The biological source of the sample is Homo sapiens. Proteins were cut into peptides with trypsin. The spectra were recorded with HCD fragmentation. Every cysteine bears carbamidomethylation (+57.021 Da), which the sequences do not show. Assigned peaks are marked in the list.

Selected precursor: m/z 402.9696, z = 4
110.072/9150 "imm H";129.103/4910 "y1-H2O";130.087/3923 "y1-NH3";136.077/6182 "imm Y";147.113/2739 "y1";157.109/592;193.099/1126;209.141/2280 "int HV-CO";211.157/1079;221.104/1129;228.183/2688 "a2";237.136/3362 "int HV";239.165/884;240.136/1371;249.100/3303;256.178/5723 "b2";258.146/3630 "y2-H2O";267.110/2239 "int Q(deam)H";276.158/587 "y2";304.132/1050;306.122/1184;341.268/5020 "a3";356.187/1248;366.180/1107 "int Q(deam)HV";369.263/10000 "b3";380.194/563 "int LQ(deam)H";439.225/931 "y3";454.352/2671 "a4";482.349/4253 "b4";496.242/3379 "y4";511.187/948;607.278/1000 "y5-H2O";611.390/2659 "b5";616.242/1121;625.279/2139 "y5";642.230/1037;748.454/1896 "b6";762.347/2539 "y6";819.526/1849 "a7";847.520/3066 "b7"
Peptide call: RVLLQ(deam)HVHEGYEK - very high
Mods: deamidation on Q5
Matched intensity: 85%
Bond coverage: 11 of 12
Source protein: E3 ubiquitin-protein ligase ARIH1 (ARIH1, Q9Y4X5)
Position in protein: 537-549
Residues the ladder does not order: R1-V2